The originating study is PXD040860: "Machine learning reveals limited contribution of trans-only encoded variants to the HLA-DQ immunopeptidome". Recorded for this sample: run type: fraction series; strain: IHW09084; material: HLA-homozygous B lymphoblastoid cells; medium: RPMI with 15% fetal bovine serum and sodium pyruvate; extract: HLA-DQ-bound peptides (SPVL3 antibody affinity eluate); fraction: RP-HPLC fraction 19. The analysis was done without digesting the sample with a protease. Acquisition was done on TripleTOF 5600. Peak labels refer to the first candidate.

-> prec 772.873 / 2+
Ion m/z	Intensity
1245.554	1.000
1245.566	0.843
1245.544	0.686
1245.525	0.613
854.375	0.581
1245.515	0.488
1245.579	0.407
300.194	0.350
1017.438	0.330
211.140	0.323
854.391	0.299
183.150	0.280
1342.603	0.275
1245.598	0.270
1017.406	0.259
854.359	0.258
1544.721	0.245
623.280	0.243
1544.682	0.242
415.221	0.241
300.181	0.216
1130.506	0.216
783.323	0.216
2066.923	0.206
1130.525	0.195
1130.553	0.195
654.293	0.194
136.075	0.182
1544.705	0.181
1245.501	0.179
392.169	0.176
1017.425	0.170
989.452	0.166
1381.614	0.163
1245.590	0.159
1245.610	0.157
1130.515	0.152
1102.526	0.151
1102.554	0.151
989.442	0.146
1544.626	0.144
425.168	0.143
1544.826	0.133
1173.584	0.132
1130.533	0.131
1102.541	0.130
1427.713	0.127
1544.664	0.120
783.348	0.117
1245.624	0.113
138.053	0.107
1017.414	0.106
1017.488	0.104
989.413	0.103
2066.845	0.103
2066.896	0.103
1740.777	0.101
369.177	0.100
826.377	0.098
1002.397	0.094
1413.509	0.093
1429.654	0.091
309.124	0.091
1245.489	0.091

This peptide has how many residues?
Residues: 14.

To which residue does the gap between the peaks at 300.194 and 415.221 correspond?
Difference 115.027, in line with aspartate (D) (residue mass 115.027).

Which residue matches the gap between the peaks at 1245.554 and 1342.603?
The peaks are 97.049 apart, matching proline (P) with residue mass 97.053.

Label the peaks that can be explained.
300.194 y3, 415.221 y4, 654.293 b6, 783.348 b7, 392.169 b7 2+, 854.375 b8, 1017.438 b9, 1130.525 b10, 1245.554 b11, 623.280 b11 2+, 1342.603 b12, 826.377 a8, 989.442 a9, 1102.526 a10, 136.075 imm Y

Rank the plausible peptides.
  SRHGSEEAYIDPIA (prob. 0.99)

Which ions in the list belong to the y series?
y3 and y4.

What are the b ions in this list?
b6, b7, b8, b9, b10, b11 and b12.

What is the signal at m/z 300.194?
m/z 300.194 corresponds to y3, i.e. the last 3 residues (PIA), charge 1+.